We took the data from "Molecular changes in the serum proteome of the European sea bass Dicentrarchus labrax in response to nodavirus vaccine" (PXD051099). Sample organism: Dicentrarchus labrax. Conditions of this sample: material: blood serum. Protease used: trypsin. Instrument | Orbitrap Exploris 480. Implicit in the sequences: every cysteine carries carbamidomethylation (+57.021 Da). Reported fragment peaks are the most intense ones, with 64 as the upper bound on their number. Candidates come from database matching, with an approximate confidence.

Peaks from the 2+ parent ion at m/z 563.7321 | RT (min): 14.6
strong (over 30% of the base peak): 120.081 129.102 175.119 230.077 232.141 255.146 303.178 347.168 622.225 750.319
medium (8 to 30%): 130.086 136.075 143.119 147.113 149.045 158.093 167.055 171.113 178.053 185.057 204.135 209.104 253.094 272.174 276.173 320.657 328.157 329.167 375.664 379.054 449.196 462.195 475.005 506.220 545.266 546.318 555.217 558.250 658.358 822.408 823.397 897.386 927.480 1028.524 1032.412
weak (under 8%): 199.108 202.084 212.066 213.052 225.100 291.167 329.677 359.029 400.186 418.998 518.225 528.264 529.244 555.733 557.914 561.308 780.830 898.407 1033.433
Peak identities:
immonium F 120.081
y1-NH3 158.093
y1 175.119
a2 202.084
b2-H2O 212.066
b2-NH3 213.052
b2 230.077
y2 232.141
FK internal 276.173
y3 347.168
y6(2+) 375.664
y7(2+) 449.196
y4 462.195
y8(2+) 506.220
prec-NH3(2+) 555.217
y5 622.225
y6 750.319
y7 897.386
Suggested sequence: DNFKCDN(+0.98)GR - high
PTMs: deamidation on N7
Formula: C44H67N15O18S
Mass error: -1.1 ppm
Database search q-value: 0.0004
Protein match: Complement component 6, duplicate 2 (LOC127370008, A0A8C4NZE6)
Species: Dicentrarchus labrax
Neutral mass: 1125.450 Da